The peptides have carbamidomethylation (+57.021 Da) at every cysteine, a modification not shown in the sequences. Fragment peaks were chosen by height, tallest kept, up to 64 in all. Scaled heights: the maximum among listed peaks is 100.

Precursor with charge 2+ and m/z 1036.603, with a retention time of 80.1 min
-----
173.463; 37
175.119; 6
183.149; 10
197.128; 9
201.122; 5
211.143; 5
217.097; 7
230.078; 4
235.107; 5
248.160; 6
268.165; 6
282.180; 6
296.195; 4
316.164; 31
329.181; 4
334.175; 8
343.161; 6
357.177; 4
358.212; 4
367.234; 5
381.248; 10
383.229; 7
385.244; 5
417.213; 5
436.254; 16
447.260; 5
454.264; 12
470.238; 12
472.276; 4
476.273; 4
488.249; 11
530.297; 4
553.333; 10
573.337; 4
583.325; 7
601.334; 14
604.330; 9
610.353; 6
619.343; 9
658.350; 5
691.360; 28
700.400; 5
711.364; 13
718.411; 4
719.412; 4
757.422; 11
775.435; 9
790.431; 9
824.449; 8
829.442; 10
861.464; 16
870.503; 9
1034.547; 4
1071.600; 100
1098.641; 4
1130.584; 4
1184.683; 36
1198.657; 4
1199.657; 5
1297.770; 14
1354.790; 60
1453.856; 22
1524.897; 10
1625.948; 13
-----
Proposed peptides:
1. FSVLTAVGLLPIAVSGADITK - 0.99
Formula: C96H162N22O28 | Calculated monoisotopic mass: 2071.1929 Da | Bonds covered: 15 of 20 | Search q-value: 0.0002
Fragment annotation:
-----
173.463; 37 (none)
175.119; 6 (none)
183.149; 10 (internal LP-CO)
197.128; 9 (none)
201.122; 5 (none)
211.143; 5 (internal LP)
217.097; 7 (b2-H2O)
230.078; 4 (none)
235.107; 5 (b2)
248.160; 6 (y2)
268.165; 6 (none)
282.180; 6 (internal PIA)
296.195; 4 (none)
316.164; 31 (b3-H2O)
329.181; 4 (internal TAVG)
334.175; 8 (b3)
343.161; 6 (none)
357.177; 4 (internal GADI)
358.212; 4 (none)
367.234; 5 (none)
381.248; 10 (internal GLLP)
383.229; 7 (none)
385.244; 5 (internal VLTA)
417.213; 5 (none)
436.254; 16 (none)
447.260; 5 (b4)
454.264; 12 (none)
470.238; 12 (none)
472.276; 4 (none)
476.273; 4 (y4)
488.249; 11 (none)
530.297; 4 (b5-H2O)
553.333; 10 (none)
573.337; 4 (none)
583.325; 7 (none)
601.334; 14 (b6-H2O)
604.330; 9 (y6)
610.353; 6 (none)
619.343; 9 (b6)
658.350; 5 (none)
691.360; 28 (y7)
700.400; 5 (b7-H2O)
711.364; 13 (none)
718.411; 4 (b7)
719.412; 4 (none)
757.422; 11 (b8-H2O)
775.435; 9 (b8)
790.431; 9 (y8)
824.449; 8 (none)
829.442; 10 (none)
861.464; 16 (y9)
870.503; 9 (b9-H2O)
1034.547; 4 (none)
1071.600; 100 (y11)
1098.641; 4 (none)
1130.584; 4 (none)
1184.683; 36 (y12)
1198.657; 4 (none)
1199.657; 5 (none)
1297.770; 14 (y13)
1354.790; 60 (y14)
1453.856; 22 (y15)
1524.897; 10 (y16)
1625.948; 13 (y17)
-----

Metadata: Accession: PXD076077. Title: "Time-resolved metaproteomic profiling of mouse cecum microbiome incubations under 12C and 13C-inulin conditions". Protease used: trypsin. Data were collected with HCD fragmentation on Orbitrap Fusion.